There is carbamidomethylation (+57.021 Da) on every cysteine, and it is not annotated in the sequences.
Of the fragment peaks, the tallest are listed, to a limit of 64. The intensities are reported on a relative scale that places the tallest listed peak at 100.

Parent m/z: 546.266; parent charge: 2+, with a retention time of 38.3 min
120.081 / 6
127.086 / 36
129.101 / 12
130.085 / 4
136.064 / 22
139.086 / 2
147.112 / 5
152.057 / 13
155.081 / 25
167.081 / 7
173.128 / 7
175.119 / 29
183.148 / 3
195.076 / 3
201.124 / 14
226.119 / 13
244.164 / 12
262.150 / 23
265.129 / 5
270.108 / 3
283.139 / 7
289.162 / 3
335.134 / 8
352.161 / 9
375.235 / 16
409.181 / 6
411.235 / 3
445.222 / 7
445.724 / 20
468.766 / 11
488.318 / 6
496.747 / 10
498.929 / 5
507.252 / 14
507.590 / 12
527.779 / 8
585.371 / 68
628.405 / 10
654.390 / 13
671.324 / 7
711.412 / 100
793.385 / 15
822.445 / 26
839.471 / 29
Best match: GPQGS[+79.9663]PLLSR [99%]
Theoretical neutral mass: 1090.5172 Da
Intensity explained: 62%
Backbone bonds with an ion: 7 of 9
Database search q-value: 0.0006
Protein: Centrosomal protein of 192 kDa (CEP192, Q8TEP8)
Species: Homo sapiens
Observed mass: 1090.517 Da
Order taken from the database: G1-P2, G4-S5
Matched peaks: 175.119 = y1 +R; 262.150 = y2 +S; 375.235 = y3 +L; 488.318 = y4 +L; 585.371 = y5 +P; 155.081 = b2 +GP; 283.139 = b3 +Q; 654.390 = y6-H3PO4; 711.412 = y7-H3PO4; 839.471 = y8-H3PO4; 468.766 = y9-H3PO4²⁺; 265.129 = b3-H2O; 409.181 = b5-H3PO4; 127.086 = a2; 173.128 = internal LS-CO; 201.124 = internal LS; 226.119 = internal PQ

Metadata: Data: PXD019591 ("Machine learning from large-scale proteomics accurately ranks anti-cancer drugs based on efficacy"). The sample comes from Homo sapiens. Peptides were produced with trypsin as the protease. The measurements were made on Q Exactive Plus.